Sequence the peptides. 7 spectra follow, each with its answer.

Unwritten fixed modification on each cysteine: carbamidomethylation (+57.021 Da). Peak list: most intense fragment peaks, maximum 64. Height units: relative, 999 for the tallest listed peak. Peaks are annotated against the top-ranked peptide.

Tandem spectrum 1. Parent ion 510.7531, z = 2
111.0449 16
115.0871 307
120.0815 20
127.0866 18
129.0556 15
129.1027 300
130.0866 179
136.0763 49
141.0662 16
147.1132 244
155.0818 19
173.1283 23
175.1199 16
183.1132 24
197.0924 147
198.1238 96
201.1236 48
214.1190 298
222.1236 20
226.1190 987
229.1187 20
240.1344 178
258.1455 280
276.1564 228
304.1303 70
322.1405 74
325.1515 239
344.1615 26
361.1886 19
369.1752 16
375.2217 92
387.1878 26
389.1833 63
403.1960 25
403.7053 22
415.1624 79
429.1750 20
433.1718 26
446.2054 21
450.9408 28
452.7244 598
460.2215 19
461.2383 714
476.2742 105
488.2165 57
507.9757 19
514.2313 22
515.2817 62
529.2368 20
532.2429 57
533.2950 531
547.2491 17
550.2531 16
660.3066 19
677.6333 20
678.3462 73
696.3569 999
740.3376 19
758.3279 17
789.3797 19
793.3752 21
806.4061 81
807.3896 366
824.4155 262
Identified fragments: 147.1132 is y1 +K; 276.1564 is y2 +E; 375.2217 is y3 +V; 476.2742 is y4 +T; 533.2950 is y5 +G; 696.3569 is y6 +Y; 824.4155 is y7 +Q; 461.2383 is y8(2+) +P; 197.0924 is b2 +[Acetyl]-GP; 325.1515 is b3 +Q; 488.2165 is b4 +Y; 129.1027 is y1-18; 130.0866 is y1-17; 258.1455 is y2-18; 515.2817 is y5-18; 678.3462 is y6-18; 806.4061 is y7-18; 807.3896 is y7-17; 403.7053 is y7-18(2+); 452.7244 is y8-17(2+); 460.2215 is a4; 173.1283 is int(TV-28); 183.1132 is int(TV-18); 198.1238 is int(PQ-28); 201.1236 is int(TV); 226.1190 is int(PQ); 229.1187 is int(VE); 304.1303 is int(YGT-18); 322.1405 is int(YGT); 387.1878 is int(GTVE); 389.1833 is int(PQY); 446.2054 is int(PQYG); 547.2491 is int(PQYGT); 136.0763 is immonium Y
Sequence: [Acetyl]-GPQYGTVEK
Certainty: 99%
Formula: C45H69N11O16

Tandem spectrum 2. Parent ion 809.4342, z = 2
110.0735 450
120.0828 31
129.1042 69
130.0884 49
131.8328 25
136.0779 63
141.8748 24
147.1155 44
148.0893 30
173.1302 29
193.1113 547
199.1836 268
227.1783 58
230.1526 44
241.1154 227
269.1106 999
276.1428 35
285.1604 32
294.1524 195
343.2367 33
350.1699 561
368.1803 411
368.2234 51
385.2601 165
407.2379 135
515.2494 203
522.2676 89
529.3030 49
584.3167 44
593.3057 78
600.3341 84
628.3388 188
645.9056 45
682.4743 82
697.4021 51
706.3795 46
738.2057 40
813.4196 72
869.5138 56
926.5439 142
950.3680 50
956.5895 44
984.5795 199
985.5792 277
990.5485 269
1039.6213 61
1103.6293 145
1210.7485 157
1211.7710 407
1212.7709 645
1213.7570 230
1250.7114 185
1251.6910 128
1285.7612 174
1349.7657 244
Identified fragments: 147.1155 is y1 +K; 294.1524 is y2 +M[Oxidation]; 407.2379 is y3 +I; 522.2676 is y4 +D; 593.3057 is y5 +A; 990.5485 is y10; 1103.6293 is y11 +L; 1349.7657 is y13 +VF; 269.1106 is b2 +HM; 368.1803 is b3 +V; 515.2494 is b4 +F; 628.3388 is b5 +L; 813.4196 is b8 +GGA; 129.1042 is y1-18; 130.0884 is y1-17; 230.1526 is y2-64; 276.1428 is y2-18; 343.2367 is y3-64; 529.3030 is y5-64; 926.5439 is y10-64; 350.1699 is b3-18; 241.1154 is a2; 285.1604 is int(GGAV); 110.0735 is immonium H; 120.0828 is immonium F
Sequence: HMVFLGGAVLADIM[Oxidation]K
Certainty: 99%
Formula: C73H120N18O19S2

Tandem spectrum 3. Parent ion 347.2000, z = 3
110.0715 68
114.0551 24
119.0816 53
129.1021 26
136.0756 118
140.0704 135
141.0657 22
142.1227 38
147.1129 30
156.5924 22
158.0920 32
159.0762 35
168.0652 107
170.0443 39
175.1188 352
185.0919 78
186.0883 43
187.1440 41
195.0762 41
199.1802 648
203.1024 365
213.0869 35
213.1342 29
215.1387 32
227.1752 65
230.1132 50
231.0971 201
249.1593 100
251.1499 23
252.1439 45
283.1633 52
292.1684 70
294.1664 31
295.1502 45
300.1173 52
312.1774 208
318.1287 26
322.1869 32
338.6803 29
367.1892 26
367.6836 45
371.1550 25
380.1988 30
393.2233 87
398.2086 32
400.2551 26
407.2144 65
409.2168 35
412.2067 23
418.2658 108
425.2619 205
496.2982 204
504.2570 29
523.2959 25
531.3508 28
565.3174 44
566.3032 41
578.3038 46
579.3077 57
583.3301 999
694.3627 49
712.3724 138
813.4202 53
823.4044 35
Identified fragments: 175.1188 is y1 +R; 312.1774 is y2 +H; 156.5924 is y2(2+); 425.2619 is y3 +L; 213.1342 is y3(2+); 496.2982 is y4 +A; 583.3301 is y5 +S; 292.1684 is y5(2+); 712.3724 is y6 +Q[Deamidated]; 813.4202 is y7 +T; 407.2144 is y7(2+); 227.1752 is b2 +LI; 158.0920 is y1-17; 294.1664 is y2-18; 295.1502 is y2-17; 565.3174 is y5-18; 566.3032 is y5-17; 283.1633 is y5-18(2+); 694.3627 is y6-18; 398.2086 is y7-18(2+); 199.1802 is a2; 141.0657 is int(SA-18); 159.0762 is int(SA); 187.1440 is int(IT-28); 203.1024 is int(TQ[Deamidated]-28); 213.0869 is int(TQ[Deamidated]-18); 215.1387 is int(IT); 231.0971 is int(TQ[Deamidated]); 251.1499 is int(LH); 300.1173 is int(TQ[Deamidated]S-18); 318.1287 is int(TQ[Deamidated]S); 322.1869 is int(ALH); 409.2168 is int(SALH); 110.0715 is immonium H
Sequence: LITQ[Deamidated]SALHR
Certainty: 99%
Formula: C45H78N14O14

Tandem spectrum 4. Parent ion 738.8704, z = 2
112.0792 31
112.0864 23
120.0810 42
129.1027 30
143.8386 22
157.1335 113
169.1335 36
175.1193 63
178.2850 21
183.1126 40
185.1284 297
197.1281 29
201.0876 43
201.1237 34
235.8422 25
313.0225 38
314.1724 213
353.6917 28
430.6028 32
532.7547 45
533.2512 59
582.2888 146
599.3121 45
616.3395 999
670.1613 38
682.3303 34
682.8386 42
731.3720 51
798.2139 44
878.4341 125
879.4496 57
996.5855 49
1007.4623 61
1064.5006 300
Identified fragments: 175.1193 is y1 +R; 616.3395 is y5; 731.3720 is y6 +D; 878.4341 is y7 +F; 1064.5006 is y9 +GE; 532.7547 is y9(2+); 582.2888 is y10(2+) +V; 682.3303 is y12(2+) +AE; 185.1284 is b2 +LA; 314.1724 is b3 +E; 599.3121 is b6 +VGE; 157.1335 is a2; 201.0876 is int(AE); 112.0864 is immonium R-17; 120.0810 is immonium F; 533.2512 is y9(2+) isotope
Sequence: LAEVGEFDPSKER
Certainty: 99%
Formula: C64H101N17O23

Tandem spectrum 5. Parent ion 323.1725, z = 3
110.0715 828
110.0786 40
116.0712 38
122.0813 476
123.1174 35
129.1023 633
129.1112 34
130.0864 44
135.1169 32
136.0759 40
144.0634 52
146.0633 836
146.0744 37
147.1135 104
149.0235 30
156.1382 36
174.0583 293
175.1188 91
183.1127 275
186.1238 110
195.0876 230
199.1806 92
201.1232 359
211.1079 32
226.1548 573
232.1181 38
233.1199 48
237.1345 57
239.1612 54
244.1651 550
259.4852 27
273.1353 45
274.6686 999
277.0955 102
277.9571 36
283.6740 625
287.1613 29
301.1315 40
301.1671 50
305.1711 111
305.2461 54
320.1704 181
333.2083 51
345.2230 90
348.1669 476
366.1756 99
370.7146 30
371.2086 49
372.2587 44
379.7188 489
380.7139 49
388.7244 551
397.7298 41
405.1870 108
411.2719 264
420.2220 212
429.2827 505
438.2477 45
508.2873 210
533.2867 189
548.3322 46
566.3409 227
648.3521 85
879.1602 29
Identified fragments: 147.1135 is y1 +K; 244.1651 is y2 +P; 372.2587 is y3 +K; 429.2827 is y4 +G; 566.3409 is y5 +H; 283.6740 is y5(2+); 333.2083 is y6(2+) +V; 397.7298 is y7(2+) +E; 174.0583 is b1 +[Acetyl]-M; 129.1023 is y1-18; 130.0864 is y1-17; 226.1548 is y2-18; 411.2719 is y4-18; 388.7244 is y7-18(2+); 146.0633 is a1; 348.1669 is int(EVH-18); 366.1756 is int(EVH); 110.0715 is immonium H
Sequence: [Acetyl]-MEVHGKPK
Certainty: 99%
Formula: C42H70N12O12S

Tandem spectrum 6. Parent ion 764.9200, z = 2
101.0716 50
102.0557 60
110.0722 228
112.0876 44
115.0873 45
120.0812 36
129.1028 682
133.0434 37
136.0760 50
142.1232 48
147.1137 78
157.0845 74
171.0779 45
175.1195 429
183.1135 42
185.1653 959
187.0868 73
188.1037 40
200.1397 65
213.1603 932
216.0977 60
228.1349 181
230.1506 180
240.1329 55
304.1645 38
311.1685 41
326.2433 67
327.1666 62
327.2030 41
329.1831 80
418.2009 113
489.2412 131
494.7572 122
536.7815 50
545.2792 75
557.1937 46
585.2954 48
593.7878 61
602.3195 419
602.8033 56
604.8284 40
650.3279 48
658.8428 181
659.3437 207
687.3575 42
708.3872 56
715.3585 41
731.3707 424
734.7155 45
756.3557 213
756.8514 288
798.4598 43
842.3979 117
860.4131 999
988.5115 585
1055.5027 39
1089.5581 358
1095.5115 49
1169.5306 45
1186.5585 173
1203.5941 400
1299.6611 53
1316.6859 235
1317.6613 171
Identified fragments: 175.1195 is y1 +R; 304.1645 is y2 +E; 418.2009 is y3 +N; 489.2412 is y4 +A; 602.3195 is y5 +L; 731.3707 is y6 +E; 860.4131 is y7 +E; 988.5115 is y8 +K; 494.7572 is y8(2+); 1089.5581 is y9 +T; 545.2792 is y9(2+); 1203.5941 is y10 +N; 1316.6859 is y11 +L; 658.8428 is y11(2+); 708.3872 is y12(2+) +V; 213.1603 is b2 +LV; 326.2433 is b3 +L; 798.4598 is b7; 585.2954 is y5-17; 842.3979 is y7-18; 1186.5585 is y10-17; 593.7878 is y10-17(2+); 1299.6611 is y11-17; 650.3279 is y11-17(2+); 604.8284 is b11-17(2+); 185.1653 is a2; 188.1037 is int(NT-28); 200.1397 is int(LN-28); 216.0977 is int(NT); 228.1349 is int(LN); 230.1506 is int(TK); 327.2030 is int(VLN); 329.1831 is int(LNT); 102.0557 is immonium E; 112.0876 is immonium R-17; 659.3437 is y11(2+) isotope
Sequence: LVLNTKEELANER
Certainty: 99%
Formula: C65H113N19O23

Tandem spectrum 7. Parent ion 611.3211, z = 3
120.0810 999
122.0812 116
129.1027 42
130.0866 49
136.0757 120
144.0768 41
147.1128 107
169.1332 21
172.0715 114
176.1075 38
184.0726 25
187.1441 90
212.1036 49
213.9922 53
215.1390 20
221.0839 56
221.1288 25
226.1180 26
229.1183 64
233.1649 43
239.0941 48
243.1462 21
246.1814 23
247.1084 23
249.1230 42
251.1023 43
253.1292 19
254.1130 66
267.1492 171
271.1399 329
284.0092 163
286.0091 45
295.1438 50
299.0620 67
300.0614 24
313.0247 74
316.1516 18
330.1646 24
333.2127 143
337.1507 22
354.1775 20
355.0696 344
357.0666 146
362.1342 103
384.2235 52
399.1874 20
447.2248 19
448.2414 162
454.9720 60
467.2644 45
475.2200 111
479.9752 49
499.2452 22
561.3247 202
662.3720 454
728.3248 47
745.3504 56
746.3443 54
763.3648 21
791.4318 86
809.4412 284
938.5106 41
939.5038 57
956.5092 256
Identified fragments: 147.1128 is y1 +K; 246.1814 is y2 +V; 333.2127 is y3 +S; 448.2414 is y4 +D; 561.3247 is y5 +L; 662.3720 is y6 +T; 809.4412 is y7 +F; 956.5092 is y8 +F; 172.0715 is b2 +NG; 271.1399 is b3 +V; 384.2235 is b4 +I; 763.3648 is b7 +DYT; 129.1027 is y1-18; 130.0866 is y1-17; 791.4318 is y7-18; 253.1292 is b3-18; 254.1130 is b3-17; 745.3504 is b7-18; 144.0768 is a2; 243.1462 is a3; 187.1441 is int(TI-28); 215.1390 is int(TI); 221.1288 is int(FT-28); 229.1183 is int(ID); 249.1230 is int(FT); 267.1492 is int(FF-28); 295.1438 is int(FF); 316.1516 is int(LDS); 330.1646 is int(TLD); 120.0810 is immonium F; 136.0757 is immonium Y
Sequence: NGVIDYTIFFTLDSVK
Certainty: 99%
Formula: C86H130N18O26

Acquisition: The sample is from Homo sapiens. Proteins were digested with trypsin. Which fragmentation method? HCD.